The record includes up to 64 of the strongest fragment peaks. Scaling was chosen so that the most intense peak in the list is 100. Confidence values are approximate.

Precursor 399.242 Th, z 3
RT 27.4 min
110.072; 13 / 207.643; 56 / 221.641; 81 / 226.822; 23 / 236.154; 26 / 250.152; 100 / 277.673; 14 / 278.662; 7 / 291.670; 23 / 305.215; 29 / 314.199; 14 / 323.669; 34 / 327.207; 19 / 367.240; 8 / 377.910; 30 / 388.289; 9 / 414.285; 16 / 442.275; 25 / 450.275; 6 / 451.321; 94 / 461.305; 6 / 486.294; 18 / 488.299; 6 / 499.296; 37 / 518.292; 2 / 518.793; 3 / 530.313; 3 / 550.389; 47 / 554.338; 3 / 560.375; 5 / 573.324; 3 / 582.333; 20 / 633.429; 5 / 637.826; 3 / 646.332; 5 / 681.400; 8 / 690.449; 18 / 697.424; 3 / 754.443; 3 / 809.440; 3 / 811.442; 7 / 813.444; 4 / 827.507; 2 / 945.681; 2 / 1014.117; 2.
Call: (+42.01)-MVLLVM(+15.99)K(+304.21)
Certainty: 45%
Competing matches: (+42.01)-MVLLM(+15.99)VK(+304.21) (prob. 35%)
The peaks leave doubt about the order of one residue pair.
Precursor neutral mass: 1194.704 Da
Fragment assignments (best match): 305.215 whole tag, 377.910 prec-CH4SO^3, 451.321 y1, 499.296 b4, 633.429 y3-CH4SO, 681.400 b6-CH4SO, 697.424 y3

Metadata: enzyme=trypsin. Mass spectrometer: Orbitrap Fusion Lumos.